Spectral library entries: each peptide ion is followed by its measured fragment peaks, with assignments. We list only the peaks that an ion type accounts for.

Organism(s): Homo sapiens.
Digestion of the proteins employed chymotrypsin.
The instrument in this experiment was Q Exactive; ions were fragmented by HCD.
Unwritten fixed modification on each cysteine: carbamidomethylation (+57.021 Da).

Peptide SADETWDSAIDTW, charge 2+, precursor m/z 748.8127
131.081   14.5% a2
159.076   17.7% b2
159.092   37.4% imm(W)
189.087   7.7% internal DT-CO
205.097   100.0% y1
217.082   16.9% internal DT
229.118   6.3% internal ID
245.074   15.9% internal DE
256.092   10.3% b3-H2O
274.103   32.7% b3
288.134   12.4% y2-H2O
306.145   53.6% y2
328.113   7.7% internal DET-H2O
330.166   7.0% internal IDT
346.124   14.6% internal DET
385.137   5.9% b4-H2O
387.187   12.7% internal DSAI
403.160   33.5% y3-H2O
421.170   6.5% y3
486.182   16.0% b5-H2O
504.193   12.5% b5
516.246   8.8% y4-H2O
672.262   14.9% b6-H2O
674.313   6.3% y6-H2O
690.270   6.8% b6
787.286   9.8% b7-H2O
789.342   8.1% y7-H2O
805.300   8.6% b7
874.318   7.7% b8-H2O
945.359   12.8% b9-H2O
963.366   8.7% b9
Probability correct: 0.99

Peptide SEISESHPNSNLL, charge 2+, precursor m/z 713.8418
132.102   18.9% y1
189.087   41.7% a2
201.124   8.3% internal IS
217.082   100.0% b2
245.186   14.0% y2
330.165   14.4% b3
526.261   10.5% internal PNSNL
640.332   8.4% y6-NH3
657.357   19.4% y6
770.330   11.4% b7
881.445   7.9% y8
1079.512   11.2% y10-H2O
1080.505   23.0% y10-NH3
1097.521   26.0% y10
1164.492   8.9% b11-H2O
1165.488   9.6% b11-H2O 13C
1182.501   41.3% b11
1210.603   10.1% y11
1295.582   7.4% b12
Probability correct: 0.99

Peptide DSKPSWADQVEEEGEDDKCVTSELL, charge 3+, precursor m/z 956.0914
132.102   29.0% y1
199.071   23.6% internal SE-H2O
217.082   34.6% internal SE
244.092   17.1% internal DQ
245.186   100.0% y2
300.120   21.3% internal TSE-H2O
318.130   19.3% internal TSE
330.166   14.9% internal SEL
431.212   14.3% internal TSEL
557.760   17.9% b10²⁺
701.320   15.4% b6
772.362   16.2% b7
887.386   24.9% b8
1015.445   34.1% b9
1023.432   16.7% b18²⁺
1103.441   55.7% b19²⁺
1114.516   37.3% b10
1144.483   14.6% b20-NH3²⁺
1152.993   29.5% b20²⁺
1195.000   15.2% b21-NH3²⁺
1203.493   14.9% b21²⁺
1238.016   17.1% b22-H2O²⁺
1243.561   31.6% b11
1302.552   28.1% b23-H2O²⁺
1303.029   35.4% b23-NH3²⁺
1311.548   55.3% b23²⁺
1372.605   14.0% b12
1501.648   21.7% b13
Probability correct: 0.98